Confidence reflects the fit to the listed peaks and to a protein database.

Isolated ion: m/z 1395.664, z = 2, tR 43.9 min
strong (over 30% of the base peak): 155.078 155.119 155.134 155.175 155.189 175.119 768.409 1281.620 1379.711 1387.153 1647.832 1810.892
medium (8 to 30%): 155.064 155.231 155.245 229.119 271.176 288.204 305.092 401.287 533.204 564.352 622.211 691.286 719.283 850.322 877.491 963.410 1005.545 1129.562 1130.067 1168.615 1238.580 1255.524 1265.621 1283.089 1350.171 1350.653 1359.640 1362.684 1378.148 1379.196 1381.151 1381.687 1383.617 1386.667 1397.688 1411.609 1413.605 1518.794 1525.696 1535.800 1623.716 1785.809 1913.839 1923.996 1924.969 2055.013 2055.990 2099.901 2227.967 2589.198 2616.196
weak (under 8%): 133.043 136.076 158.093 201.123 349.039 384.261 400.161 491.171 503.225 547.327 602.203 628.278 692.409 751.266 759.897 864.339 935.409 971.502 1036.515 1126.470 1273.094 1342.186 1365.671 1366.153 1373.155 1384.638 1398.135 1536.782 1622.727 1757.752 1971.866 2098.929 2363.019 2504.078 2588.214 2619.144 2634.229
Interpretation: VESGC[+57.0215]WMLYERPNYQGQQYLLR
Assignment confidence: secure
Competing matches: none
Formula: C124H184N34O36S2
Calculated mass: 2789.3054 Da
Intensity explained: 58%
Cleavages seen: 16 of 21
From protein: Gamma-crystallin C (CRYGC, P07315)
Protein positions: 38-59
Precursor neutral mass: 2789.313 Da
Fragment assignments: 175.119 -> y_1, 288.204 -> y_2, 401.287 -> y_3, 564.352 -> y_4, 692.409 -> y_5, 877.491 -> y_7, 1005.545 -> y_8, 1168.615 -> y_9, 1379.711 -> y_11, 1535.800 -> y_12, 768.409 -> y_12(2+), 1036.515 -> y_16(2+), 1129.562 -> y_17(2+), 1281.620 -> y_20(2+), 229.119 -> b_2, 533.204 -> b_5, 719.283 -> b_6, 850.322 -> b_7, 963.410 -> b_8, 1126.470 -> b_9, 1255.524 -> b_10, 1411.609 -> b_11, 1622.727 -> b_13, 1913.839 -> b_15, 2098.929 -> b_17, 2616.196 -> b_21, 158.093 -> y_1-NH3, 271.176 -> y_2-NH3, 384.261 -> y_3-NH3, 547.327 -> y_4-NH3, 1265.621 -> y_10-NH3, 1362.684 -> y_11-NH3, 1518.794 -> y_12-NH3, 759.897 -> y_12-NH3(2+), 1647.832 -> y_13-NH3, 1810.892 -> y_14-NH3, 1923.996 -> y_15-NH3, 2055.013 -> y_16-NH3, 1273.094 -> y_20-NH3(2+), 201.123 -> a_2, 691.286 -> a_6, 935.409 -> a_8, 1383.617 -> a_11, 2588.214 -> a_21, 1386.667 -> prec-H2O(2+), 1387.153 -> prec-NH3(2+), 305.092 -> int. SGC[+57.0215], 491.171 -> int. SGC[+57.0215]W, 503.225 -> int. PNYQ, 133.043 -> immonium C(cam), 136.076 -> immonium Y, 1130.067 -> y_17(2+)+i, 2589.198 -> a_21+i

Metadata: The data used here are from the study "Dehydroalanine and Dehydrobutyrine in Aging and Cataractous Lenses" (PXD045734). Source organism: Homo sapiens. Conditions of this sample: material: lens fiber cells; extract: urea-insoluble fraction; lens region: inner nucleus. The protease here was trypsin. Precursors were fragmented using HCD; instrument: Q Exactive.